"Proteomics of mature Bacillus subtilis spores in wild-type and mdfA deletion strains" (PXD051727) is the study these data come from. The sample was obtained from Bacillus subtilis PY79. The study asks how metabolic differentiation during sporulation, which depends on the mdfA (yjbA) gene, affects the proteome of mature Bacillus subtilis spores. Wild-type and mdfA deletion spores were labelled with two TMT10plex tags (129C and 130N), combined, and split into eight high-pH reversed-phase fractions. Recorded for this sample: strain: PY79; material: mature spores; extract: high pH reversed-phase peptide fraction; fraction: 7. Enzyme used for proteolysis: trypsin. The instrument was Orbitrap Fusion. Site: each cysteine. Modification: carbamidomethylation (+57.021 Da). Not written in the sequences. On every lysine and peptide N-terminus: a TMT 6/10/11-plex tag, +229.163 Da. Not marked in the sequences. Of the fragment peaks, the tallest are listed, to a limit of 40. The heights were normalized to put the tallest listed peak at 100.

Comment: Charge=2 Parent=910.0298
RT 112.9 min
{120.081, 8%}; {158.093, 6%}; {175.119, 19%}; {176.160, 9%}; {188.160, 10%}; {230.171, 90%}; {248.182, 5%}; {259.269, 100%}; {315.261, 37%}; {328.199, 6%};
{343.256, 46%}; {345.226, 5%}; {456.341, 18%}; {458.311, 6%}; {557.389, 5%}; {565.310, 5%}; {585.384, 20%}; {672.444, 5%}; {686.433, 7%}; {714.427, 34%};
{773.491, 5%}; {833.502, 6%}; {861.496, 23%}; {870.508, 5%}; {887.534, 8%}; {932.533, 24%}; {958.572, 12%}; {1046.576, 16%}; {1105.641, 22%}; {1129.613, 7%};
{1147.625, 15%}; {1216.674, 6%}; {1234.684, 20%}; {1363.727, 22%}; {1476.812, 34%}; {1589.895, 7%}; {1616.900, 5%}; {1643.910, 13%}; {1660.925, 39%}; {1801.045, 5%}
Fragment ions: 120.081 imm F | 158.093 y1-NH3 | 175.119 y1 | 230.171 cleaved tag | 315.261 a1 | 328.199 y3-NH3 | 343.256 b1 | 345.226 y3 | 456.341 b2 | 458.311 y4 | 557.389 a3 | 585.384 b3 | 672.444 y6 | 686.433 a4 | 714.427 b4 | 773.491 y7 | 833.502 a5 | 861.496 b5 | 870.508 y8-NH3 | 887.534 y8 | 932.533 b6 | 958.572 y9 | 1046.576 b7 | 1105.641 y10 | 1129.613 b8-H2O | 1147.625 b8 | 1216.674 y11-H2O | 1234.684 y11 | 1363.727 y12 | 1476.812 y13
Hits:
1) IIEEFANTLTLGLR (0.99)
Formula: C80[13C]4H140N19[15N]O24 | Precursor error: -0.2 ppm | Explained intensity: 73% | Species: Bacillus subtilis | Residues whose order the peaks leave open: L9-T10, G12-L13